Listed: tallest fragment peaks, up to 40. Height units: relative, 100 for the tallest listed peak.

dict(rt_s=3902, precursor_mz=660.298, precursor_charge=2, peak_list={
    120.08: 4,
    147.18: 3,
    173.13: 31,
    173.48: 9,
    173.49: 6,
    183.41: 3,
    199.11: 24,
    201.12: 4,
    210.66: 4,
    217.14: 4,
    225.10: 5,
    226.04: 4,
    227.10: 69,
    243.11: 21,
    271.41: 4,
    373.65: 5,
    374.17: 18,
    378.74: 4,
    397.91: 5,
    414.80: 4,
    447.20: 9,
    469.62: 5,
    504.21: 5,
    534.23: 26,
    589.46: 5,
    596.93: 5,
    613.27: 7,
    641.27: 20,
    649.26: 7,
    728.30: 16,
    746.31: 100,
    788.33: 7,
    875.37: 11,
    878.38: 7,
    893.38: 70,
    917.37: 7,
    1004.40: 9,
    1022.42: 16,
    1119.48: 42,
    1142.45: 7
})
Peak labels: 243.11 (y2) | 447.20 (y4) | 534.23 (y5) | 649.26 (y6) | 746.31 (y7) | 373.65 (y7^2) | 893.38 (y8) | 1022.42 (y9) | 1119.48 (y10) | 201.12 (b2) | 225.10 (y2-H2O) | 728.30 (y7-H2O) | 875.37 (y8-H2O) | 1004.40 (y9-H2O) | 173.13 (a2) | 199.11 (internal PE-CO) | 227.10 (internal PE) | 374.17 (internal PEF) | 504.21 (internal PDSGF) | 641.27 (internal PDSGFH) | 120.08 (imm F)
Suggested sequence: SLPEFPDSGFHS
Est. probability: 0.99
Modified residues: none; Molecular formula: C60H82N14O20; Calculated monoisotopic mass: 1318.5830 Da; Intensity explained: 84%; Bond coverage: 8 of 11

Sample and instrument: Sample: Homo sapiens. The sample: run type: fraction series; strain: SK-N-MC expressing HLA-A*02:01; material: cells; health: Ewing sarcoma; treatment: untreated; extract: HLA class I peptides (bb7.2 immunoprecipitation); fraction: 10. Enzyme: none (no digestion step). Data were collected on Orbitrap Fusion.